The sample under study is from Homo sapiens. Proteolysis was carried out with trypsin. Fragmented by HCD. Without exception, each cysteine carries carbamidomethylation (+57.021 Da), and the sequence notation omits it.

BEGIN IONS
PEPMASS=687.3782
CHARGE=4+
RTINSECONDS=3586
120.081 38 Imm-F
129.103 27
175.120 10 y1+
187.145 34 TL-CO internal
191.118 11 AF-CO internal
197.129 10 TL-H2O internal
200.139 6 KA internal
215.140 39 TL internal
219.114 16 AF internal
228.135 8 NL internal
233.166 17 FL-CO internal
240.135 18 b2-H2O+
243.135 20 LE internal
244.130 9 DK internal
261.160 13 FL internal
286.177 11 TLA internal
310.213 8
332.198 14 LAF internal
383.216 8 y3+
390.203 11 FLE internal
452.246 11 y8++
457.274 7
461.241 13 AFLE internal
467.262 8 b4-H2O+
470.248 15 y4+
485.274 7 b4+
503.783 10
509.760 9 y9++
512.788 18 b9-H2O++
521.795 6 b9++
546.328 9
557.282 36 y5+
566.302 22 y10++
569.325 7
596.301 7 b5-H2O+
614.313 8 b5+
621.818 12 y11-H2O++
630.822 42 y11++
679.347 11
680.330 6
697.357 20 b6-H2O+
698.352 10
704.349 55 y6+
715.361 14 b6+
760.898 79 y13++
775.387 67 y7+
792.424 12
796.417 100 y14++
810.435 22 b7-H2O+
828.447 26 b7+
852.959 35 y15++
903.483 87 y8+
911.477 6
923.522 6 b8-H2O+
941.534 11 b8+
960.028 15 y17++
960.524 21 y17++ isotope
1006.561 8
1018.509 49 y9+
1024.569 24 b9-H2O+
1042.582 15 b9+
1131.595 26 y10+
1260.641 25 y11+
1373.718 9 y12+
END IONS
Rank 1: EKNLETLLTLAFLEIDKAFSSHAR
Chance of being right: 99%
Modifications: none
Chemical formula: C124H200N32O38
Backbone bonds with an ion: 19 of 23
Protein's organism: Homo sapiens
Precursor neutral mass: 2745.484 Da
Order not fixed by the main ion series: E1-L4, H22-A23